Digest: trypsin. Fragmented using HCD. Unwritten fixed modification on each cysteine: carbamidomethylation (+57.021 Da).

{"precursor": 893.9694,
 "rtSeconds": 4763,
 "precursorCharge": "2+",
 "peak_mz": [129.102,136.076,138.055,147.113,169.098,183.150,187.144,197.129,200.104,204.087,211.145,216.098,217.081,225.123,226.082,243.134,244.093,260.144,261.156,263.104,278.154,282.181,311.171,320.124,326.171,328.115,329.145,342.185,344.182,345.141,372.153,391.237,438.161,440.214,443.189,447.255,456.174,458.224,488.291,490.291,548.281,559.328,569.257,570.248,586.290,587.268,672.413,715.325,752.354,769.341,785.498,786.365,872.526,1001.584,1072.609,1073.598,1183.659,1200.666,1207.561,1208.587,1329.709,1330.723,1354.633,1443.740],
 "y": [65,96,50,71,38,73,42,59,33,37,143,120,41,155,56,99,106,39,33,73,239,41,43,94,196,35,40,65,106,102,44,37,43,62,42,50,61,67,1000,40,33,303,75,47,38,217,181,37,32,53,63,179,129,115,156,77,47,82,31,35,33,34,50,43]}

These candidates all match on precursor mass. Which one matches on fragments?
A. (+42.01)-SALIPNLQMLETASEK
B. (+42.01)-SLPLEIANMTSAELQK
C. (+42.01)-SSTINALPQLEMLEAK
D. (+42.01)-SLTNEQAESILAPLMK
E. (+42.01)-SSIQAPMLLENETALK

Choose D, (+42.01)-SLTNEQAESILAPLMK.

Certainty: 0.99
Ion assignments:
y1 +K 147.113
y2 +M 278.154
y3 +L 391.237
y4 +P 488.291
y5 +A 559.328
y6 +L 672.413
y7 +I 785.498
y8 +S 872.526
y10 +AE 1072.609
y11 +Q 1200.666
y12 +E 1329.709
y13 +N 1443.740
b2 +(+42.01)-SL 243.134
b3 +T 344.182
b4 +N 458.224
b5 +E 587.268
b6 +Q 715.325
b7 +A 786.365
y1-H2O 129.102
y2-H2O 260.144
b2-H2O 225.123
b3-H2O 326.171
b4-H2O 440.214
b5-H2O 569.257
b5-NH3 570.248
b7-NH3 769.341
int. AP 169.098
int. PL-CO 183.150
int. QA 200.104
int. PL 211.145
int. TN 216.098
int. ES 217.081
int. NE-H2O 226.082
int. NE 244.093
int. LAP 282.181
int. EQA 329.145
int. PLM 342.185
int. TNE 345.141
int. NEQ 372.153
int. NEQA 443.189
y12 isotope 1330.723